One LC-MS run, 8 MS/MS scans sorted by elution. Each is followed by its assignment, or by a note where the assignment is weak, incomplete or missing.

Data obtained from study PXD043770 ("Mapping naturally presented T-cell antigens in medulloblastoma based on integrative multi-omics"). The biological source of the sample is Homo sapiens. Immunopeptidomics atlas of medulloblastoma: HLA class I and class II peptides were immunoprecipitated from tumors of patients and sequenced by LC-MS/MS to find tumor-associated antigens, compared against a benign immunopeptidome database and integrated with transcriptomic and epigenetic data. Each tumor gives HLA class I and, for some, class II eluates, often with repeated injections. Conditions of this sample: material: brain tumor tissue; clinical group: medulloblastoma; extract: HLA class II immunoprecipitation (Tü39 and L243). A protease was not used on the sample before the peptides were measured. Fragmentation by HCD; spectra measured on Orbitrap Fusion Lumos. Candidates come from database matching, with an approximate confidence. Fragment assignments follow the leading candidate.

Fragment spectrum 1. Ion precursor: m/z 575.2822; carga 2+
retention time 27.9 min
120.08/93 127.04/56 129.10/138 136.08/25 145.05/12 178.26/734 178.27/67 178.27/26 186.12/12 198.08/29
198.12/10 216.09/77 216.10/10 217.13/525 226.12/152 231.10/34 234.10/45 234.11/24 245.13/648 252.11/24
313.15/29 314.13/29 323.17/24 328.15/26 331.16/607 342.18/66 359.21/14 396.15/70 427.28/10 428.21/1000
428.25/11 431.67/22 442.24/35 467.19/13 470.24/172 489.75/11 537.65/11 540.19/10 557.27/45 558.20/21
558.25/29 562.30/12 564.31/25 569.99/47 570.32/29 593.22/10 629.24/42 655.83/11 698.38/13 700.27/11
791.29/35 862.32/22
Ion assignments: no ion series assigned
Match: no peptide assigned

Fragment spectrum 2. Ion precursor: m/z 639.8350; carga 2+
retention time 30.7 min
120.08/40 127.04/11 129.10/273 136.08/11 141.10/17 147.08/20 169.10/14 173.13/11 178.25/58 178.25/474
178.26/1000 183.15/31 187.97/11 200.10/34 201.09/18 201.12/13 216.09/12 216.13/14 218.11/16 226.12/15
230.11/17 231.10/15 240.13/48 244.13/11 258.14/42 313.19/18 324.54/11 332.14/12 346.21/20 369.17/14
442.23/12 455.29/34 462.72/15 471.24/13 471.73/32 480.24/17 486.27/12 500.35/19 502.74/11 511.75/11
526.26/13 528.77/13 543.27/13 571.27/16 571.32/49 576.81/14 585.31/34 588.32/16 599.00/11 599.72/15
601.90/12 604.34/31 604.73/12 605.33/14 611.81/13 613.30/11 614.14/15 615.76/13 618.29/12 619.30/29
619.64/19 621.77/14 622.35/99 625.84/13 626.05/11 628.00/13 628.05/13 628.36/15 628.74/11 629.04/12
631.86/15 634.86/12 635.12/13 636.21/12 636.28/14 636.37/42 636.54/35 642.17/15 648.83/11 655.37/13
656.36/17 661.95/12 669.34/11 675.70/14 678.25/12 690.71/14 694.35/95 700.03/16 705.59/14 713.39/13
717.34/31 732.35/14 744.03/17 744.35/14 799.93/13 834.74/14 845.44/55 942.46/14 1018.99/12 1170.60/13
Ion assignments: no ion series assigned
Match: no confident match

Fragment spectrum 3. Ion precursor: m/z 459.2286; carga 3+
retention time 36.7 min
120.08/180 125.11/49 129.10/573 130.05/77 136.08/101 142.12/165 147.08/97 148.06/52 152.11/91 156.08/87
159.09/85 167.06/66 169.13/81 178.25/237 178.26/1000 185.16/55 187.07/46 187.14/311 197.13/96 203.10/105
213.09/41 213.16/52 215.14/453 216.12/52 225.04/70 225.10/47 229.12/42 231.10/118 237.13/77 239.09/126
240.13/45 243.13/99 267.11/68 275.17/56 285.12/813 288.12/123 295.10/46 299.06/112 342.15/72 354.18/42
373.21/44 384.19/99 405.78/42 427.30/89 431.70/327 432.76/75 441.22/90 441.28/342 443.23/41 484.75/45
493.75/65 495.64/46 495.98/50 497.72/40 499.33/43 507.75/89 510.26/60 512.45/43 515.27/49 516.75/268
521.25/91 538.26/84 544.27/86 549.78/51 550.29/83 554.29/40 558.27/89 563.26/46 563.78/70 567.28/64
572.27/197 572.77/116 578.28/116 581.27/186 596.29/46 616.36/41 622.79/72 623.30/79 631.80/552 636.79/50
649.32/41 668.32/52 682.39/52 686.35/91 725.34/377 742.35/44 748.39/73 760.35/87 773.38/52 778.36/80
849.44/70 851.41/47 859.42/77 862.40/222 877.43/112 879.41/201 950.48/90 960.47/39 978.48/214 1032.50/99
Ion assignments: 148.06 y1; 285.12 y2; 384.19 y3; 521.25 y4; 668.32 y5; 725.34 y6; 862.40 y7; 431.70 y7²⁺; 1032.50 y9; 516.75 y9²⁺; 581.27 y10²⁺; 631.80 y11²⁺; 215.14 b2; 130.05 y1-H2O; 267.11 y2-H2O; 507.75 y9-H2O²⁺; 572.27 y10-H2O²⁺; 622.79 y11-H2O²⁺; 197.13 b2-H2O; 187.14 a2; 288.12 TEG internal; 342.15 HGF internal; 441.22 GFHV internal; 120.08 imm(F); 623.30 y11-H2O²⁺+i
Match: LTEGLHGFHVHE
Certainty: high
Competing matches: n/a

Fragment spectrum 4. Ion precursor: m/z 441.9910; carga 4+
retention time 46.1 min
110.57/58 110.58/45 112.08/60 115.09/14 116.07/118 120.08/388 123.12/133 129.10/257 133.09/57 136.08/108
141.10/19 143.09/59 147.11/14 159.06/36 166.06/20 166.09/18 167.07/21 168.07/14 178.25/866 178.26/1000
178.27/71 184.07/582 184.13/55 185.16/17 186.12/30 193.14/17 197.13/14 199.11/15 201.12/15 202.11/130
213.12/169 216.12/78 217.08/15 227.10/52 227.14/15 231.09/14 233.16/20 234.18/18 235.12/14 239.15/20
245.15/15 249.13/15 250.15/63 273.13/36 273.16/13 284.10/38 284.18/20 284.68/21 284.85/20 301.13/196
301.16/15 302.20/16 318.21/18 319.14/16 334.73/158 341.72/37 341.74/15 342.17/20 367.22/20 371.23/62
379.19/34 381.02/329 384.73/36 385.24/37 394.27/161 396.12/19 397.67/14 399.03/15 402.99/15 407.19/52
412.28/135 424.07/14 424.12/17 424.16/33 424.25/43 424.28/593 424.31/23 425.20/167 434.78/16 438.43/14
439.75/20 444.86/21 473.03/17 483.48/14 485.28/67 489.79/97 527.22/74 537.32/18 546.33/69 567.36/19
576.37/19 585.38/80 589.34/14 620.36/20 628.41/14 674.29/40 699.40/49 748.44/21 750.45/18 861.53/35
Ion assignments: 116.07 y1; 213.12 y2; 489.79 y9²⁺; 546.33 y10²⁺; 301.13 b2; 527.22 b4; 674.29 b5; 379.19 y4-H2O; 273.13 a2; 120.08 imm(F); 136.08 imm(Y)
Match: YHPEFLSRPIKPSPP
Certainty: fairly high
Competing matches: n/a

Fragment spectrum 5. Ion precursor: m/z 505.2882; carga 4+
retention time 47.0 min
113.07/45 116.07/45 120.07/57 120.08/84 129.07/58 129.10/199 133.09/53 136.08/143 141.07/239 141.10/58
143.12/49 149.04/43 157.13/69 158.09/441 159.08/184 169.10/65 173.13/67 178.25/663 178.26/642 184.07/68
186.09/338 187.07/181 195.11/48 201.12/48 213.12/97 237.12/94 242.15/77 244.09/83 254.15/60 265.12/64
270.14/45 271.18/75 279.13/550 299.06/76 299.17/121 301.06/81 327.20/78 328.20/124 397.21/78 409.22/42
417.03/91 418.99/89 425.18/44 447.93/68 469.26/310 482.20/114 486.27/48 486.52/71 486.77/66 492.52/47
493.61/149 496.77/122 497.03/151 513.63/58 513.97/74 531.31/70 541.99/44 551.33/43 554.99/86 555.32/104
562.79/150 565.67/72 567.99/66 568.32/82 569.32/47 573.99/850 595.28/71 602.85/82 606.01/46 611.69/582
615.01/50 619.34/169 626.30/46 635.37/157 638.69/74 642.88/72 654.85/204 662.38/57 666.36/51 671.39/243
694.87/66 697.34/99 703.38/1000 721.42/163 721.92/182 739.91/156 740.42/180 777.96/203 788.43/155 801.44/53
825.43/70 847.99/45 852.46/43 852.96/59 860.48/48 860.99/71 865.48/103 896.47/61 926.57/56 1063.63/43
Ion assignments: 279.13 y2; 602.85 y11²⁺; 671.39 y12²⁺; 447.93 y12³⁺; 739.91 y13²⁺; 493.61 y13³⁺; 531.31 y14³⁺; 554.99 y15³⁺; 860.48 y16²⁺; 573.99 y16³⁺; 611.69 y17³⁺; 635.37 y18³⁺; 186.09 b2; 299.17 b3; 662.38 y12-H2O²⁺; 409.22 b5-H2O; 158.09 a2; 271.18 a3; 242.15 ALG internal; 136.08 imm(Y); 555.32 y15³⁺+i; 740.42 y13²⁺+i; 860.99 y16²⁺+i
Match: NALGAIHHTISVRVKAAPY
Certainty: fairly high
Competing matches: n/a
Likely also present: GEGAGAGLPALDLAKAQREHG (4+), giving 187.07 b2; 244.09 b3; 626.30 y5; 697.34 y6; 825.43 y7; 896.47 y8

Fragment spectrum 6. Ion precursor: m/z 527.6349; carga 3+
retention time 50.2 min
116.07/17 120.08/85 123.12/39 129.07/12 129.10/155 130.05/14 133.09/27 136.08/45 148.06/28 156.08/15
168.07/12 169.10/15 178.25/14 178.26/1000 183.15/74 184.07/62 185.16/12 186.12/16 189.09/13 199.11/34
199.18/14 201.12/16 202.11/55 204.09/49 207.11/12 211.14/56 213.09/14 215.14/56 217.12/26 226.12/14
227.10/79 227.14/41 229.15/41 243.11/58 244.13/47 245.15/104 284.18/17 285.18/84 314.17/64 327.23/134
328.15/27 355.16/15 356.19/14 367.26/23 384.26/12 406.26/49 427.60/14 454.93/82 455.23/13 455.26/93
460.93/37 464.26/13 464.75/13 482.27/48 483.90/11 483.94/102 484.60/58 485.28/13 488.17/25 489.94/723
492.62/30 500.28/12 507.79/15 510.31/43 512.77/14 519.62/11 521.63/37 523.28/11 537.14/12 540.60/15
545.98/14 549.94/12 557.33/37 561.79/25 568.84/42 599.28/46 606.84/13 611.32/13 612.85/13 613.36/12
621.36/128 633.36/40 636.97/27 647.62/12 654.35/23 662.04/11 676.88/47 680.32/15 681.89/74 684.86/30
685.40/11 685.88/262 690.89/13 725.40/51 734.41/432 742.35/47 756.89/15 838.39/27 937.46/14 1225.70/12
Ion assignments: 243.11 y2; 356.19 y3; 507.79 y9²⁺; 557.33 y10²⁺; 621.36 y11²⁺; 685.88 y12²⁺; 734.41 y13²⁺; 489.94 y13³⁺; 211.14 b2; 464.26 b8²⁺; 1225.70 b11; 613.36 b11²⁺; 612.85 y11-NH3²⁺; 676.88 y12-H2O²⁺; 725.40 y13-H2O²⁺; 183.15 a2; 521.63 prec-H2O³⁺; 355.16 PEQ internal; 120.08 imm(F); 464.75 b8²⁺+i
Match: LPEQVFRGLGKLHS
Certainty: high
Competing matches: n/a

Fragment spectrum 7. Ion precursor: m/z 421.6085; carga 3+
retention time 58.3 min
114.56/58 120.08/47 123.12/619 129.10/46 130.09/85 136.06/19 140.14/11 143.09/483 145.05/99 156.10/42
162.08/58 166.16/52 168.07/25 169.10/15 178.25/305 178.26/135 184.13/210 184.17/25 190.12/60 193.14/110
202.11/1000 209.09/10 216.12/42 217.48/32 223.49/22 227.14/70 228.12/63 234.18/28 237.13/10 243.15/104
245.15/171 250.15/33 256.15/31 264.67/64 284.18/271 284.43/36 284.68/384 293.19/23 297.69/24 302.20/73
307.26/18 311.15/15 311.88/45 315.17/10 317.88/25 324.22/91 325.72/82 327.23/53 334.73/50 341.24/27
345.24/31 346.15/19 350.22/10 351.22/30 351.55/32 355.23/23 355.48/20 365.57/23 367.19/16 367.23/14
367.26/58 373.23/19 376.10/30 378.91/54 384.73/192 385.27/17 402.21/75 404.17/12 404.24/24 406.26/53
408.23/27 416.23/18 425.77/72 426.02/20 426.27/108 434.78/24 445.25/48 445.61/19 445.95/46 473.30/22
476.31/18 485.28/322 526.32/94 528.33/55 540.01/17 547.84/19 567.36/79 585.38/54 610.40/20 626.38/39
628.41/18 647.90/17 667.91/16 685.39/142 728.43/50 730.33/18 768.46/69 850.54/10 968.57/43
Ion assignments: no ion series assigned
Match: not identified

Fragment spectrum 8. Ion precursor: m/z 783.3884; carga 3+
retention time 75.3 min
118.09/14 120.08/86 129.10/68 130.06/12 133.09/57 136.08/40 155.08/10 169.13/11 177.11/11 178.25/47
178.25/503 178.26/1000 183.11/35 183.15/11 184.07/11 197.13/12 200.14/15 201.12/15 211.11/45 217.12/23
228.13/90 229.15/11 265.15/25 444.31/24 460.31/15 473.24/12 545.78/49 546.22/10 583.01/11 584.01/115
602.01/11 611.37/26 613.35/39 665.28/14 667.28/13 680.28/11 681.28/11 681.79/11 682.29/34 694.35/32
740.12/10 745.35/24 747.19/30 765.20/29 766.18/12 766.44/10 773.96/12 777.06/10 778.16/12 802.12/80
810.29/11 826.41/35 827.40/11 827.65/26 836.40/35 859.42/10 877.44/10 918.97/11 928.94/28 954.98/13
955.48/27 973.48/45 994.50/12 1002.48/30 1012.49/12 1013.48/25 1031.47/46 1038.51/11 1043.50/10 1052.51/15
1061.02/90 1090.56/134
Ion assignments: 118.09 y1; 265.15 y2; 694.35 y5; 1090.56 y9; 545.78 y9²⁺; 954.98 y17²⁺; 1012.49 y18²⁺; 1061.02 y19²⁺; 228.13 b2; 211.11 b2-NH3; 200.14 a2; 120.08 imm(F); 955.48 y17²⁺+i
Match: LNPDGFEKAASQPGELKDWFV
Certainty: fairly high
Competing matches: n/a